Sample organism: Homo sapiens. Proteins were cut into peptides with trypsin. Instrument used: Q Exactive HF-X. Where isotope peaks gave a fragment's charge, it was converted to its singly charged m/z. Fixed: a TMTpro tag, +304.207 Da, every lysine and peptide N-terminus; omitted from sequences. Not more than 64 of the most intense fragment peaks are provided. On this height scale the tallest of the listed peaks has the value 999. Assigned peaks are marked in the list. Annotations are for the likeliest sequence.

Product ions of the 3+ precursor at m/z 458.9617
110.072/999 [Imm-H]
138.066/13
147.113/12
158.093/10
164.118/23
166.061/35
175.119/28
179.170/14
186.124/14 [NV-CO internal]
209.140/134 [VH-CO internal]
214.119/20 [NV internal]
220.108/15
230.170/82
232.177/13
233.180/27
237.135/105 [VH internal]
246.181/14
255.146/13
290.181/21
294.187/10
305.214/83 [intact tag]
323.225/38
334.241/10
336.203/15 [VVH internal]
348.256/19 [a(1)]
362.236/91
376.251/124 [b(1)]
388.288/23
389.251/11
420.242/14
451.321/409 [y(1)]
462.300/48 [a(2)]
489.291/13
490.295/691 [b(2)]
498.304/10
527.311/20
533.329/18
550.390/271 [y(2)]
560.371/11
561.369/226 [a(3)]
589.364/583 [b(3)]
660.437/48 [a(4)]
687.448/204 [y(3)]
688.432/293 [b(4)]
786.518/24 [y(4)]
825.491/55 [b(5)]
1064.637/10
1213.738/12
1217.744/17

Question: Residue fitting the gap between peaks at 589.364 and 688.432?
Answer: The gap comes to 99.068. The residue that fits is valine (V), residue mass 99.068.

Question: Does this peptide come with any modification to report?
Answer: None to report.

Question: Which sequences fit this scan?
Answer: ANVVHVK
Posterior probability: 0.99
Other possibilities: none in contention